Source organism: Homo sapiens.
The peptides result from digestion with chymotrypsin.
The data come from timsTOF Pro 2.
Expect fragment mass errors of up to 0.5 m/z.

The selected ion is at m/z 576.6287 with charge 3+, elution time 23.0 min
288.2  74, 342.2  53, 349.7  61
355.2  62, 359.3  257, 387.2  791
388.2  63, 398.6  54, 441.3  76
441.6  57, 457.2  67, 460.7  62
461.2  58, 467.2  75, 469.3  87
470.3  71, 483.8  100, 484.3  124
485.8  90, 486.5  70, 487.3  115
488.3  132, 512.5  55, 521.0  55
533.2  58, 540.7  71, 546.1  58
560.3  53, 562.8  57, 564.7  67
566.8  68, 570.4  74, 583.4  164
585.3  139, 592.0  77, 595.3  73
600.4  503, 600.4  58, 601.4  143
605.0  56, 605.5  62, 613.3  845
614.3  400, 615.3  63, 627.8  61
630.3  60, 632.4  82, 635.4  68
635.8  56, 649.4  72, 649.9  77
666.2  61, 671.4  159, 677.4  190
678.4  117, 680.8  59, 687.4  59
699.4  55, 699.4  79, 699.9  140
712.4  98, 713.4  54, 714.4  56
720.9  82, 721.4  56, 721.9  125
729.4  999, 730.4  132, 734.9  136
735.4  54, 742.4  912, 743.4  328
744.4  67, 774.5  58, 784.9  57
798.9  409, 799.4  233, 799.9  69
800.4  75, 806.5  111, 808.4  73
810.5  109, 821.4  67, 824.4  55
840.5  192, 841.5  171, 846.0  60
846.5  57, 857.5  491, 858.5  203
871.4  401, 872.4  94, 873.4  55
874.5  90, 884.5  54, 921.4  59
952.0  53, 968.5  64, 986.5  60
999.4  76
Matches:
#1 RMVPEEEQELRAQL | very high, 99%
Elemental formula: C72H122N22O25S; Precursor mass error: -1.7 ppm; Explained intensity: 60%; Bond coverage: 11 of 13; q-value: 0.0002; Organism: Homo sapiens; Precursor neutral mass: 1726.864 Da
What each peak is: b2 = 288.2 | a3 = 359.3 | b3 = 387.2 | b3 13C = 388.2 | y4-H2O = 469.3 | b4 = 484.3 | y4 = 487.3 | y5-NH3 = 583.4 | a5 = 585.3 | y5 = 600.4 | b5 = 613.3 | b5 13C = 614.3 | y11^2 = 671.4 | y12^2 = 720.9 | y6 = 729.4 | y6 13C = 730.4 | b12^2 = 734.9 | b6 = 742.4 | b6 13C = 743.4 | b13^2 = 798.9 | y7-NH3 = 840.5 | y7 = 857.5 | y7 13C = 858.5 | b7 = 871.4 | b7 13C = 872.4 | y8 = 986.5 | b8 = 999.4